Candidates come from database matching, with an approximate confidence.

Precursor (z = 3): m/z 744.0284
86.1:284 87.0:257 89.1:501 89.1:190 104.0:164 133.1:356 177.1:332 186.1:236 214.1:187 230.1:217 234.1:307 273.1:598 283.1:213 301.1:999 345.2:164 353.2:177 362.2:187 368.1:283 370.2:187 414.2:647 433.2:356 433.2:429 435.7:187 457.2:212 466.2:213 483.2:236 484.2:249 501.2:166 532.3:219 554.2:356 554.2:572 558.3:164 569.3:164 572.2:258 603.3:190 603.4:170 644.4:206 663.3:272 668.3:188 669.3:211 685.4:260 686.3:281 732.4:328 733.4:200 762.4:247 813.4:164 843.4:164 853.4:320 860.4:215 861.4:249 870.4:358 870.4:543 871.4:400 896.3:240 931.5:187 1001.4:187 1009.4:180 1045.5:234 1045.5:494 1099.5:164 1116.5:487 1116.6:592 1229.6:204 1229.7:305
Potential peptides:
- (cam)-NEISAIQGMIANAQEAVAQSK	0.45
- NE(cam)ISAIQGMIANAQEAVAQSK	0.25
- other	0.30
The fragments leave the site open.
Observed mass: 2229.063 Da
Marked peaks, assuming the first:
234.1 → y2
362.2 → y3
433.2 → y4
532.3 → y5
603.3 → y6
732.4 → y7
860.4 → y8
931.5 → y9
1045.5 → y10
1116.6 → y11
1229.7 → y12
301.1 → b2
414.2 → b3
501.2 → b4
572.2 → b5
685.4 → b6
813.4 → b7
870.4 → b8
435.7 → b8++
1001.4 → b9
686.3 → b13++
345.2 → y3-NH3
843.4 → y8-NH3
1099.5 → y11-NH3
283.1 → b2-H2O
483.2 → b4-H2O
484.2 → b4-NH3
554.2 → b5-H2O
668.3 → b6-NH3
853.4 → b8-NH3
273.1 → a2
86.1 → imm. L/I
104.0 → imm. M
733.4 → y7 iso1

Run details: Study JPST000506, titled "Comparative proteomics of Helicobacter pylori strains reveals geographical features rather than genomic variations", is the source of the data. Sample details: organism: Helicobacter pylori. The protease used was trypsin. Fragment m/z values are accurate only to about 0.5.